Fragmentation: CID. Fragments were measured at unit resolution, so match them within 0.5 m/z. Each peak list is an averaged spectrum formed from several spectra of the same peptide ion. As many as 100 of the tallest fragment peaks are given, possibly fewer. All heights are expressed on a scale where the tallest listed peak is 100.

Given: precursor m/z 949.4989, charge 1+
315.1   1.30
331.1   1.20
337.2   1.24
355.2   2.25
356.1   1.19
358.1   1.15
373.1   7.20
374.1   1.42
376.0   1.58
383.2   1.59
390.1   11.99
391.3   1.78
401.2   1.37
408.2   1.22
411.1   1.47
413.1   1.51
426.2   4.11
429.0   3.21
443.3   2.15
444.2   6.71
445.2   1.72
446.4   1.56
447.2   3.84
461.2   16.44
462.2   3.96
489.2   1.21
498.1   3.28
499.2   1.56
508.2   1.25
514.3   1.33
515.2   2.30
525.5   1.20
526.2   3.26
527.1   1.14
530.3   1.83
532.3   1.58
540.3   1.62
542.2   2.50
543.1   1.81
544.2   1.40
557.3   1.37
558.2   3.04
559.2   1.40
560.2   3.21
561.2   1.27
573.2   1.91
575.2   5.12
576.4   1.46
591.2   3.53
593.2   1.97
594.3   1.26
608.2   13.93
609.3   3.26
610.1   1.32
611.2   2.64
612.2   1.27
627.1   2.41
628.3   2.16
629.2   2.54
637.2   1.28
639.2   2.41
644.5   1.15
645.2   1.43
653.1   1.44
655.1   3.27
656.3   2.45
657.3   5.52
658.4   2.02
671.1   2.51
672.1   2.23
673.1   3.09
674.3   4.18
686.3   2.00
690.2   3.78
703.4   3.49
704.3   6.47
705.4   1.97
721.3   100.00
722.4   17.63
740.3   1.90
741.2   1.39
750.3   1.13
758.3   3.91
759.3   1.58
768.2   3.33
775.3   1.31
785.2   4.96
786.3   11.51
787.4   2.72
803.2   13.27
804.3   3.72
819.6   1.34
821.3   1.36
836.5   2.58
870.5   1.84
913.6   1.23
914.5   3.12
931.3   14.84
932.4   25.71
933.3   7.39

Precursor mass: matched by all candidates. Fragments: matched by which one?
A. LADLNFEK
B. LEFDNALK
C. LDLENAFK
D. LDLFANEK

Option D, LDLFANEK.

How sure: very high
Assignments:
y(3)+	390.1
y(3)+ isotope	391.3
y(4)+ or a(4)+	461.2
y(5)+	608.2
y(5)+ isotope	609.3
y(6)+	721.3
y(6)+ isotope	722.4
b(7)-NH3+	786.3
b(7)-NH3+ isotope	787.4
b(7)+	803.2
b(7)+ isotope	804.3
parent-H2O+	931.3
parent-NH3+	932.4